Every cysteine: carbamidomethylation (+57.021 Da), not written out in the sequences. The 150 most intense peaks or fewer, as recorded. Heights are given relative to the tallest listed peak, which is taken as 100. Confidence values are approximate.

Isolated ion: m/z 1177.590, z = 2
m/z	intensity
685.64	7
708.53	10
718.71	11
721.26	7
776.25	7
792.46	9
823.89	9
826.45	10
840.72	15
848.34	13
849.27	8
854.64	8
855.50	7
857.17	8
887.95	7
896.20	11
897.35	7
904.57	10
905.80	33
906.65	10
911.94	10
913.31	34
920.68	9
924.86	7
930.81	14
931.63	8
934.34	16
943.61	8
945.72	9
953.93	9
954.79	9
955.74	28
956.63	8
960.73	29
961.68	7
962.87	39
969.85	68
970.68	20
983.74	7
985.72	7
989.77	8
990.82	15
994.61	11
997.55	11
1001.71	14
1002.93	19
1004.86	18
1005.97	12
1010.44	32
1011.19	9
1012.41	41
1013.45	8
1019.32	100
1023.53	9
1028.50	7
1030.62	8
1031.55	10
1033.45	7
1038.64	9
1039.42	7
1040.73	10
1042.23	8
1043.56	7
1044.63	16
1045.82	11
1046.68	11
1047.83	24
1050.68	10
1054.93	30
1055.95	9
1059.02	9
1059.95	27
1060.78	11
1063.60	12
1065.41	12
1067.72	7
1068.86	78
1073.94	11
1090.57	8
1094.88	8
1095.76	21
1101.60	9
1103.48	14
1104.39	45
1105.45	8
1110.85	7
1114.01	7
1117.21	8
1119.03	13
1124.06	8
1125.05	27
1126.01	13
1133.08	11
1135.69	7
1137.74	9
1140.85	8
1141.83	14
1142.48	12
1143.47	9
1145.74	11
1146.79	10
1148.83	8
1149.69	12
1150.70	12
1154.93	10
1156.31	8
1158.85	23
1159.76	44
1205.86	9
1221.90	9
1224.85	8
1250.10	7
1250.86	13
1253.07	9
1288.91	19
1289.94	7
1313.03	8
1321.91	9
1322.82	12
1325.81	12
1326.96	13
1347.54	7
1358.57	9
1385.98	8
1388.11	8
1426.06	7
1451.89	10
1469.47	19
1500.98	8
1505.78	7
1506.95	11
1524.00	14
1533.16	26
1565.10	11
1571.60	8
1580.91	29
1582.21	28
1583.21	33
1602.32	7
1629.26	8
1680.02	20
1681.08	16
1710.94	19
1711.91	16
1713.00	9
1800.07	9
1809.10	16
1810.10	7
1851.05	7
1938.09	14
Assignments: -
Likeliest peptide: no reliable match
Measured neutral mass: 2353.165 Da

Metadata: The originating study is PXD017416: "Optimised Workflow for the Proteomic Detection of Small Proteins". The sample was obtained from Bacillus subtilis subsp. subtilis str. 168. Experimental condition: strain: 168 trp+; material: cells (intracellular proteins); extract: Lys-C digest; method: LTQ Orbitrap Elite, CID. MS/MS fragmentation: CID. Fragment tolerance: 0.5 m/z.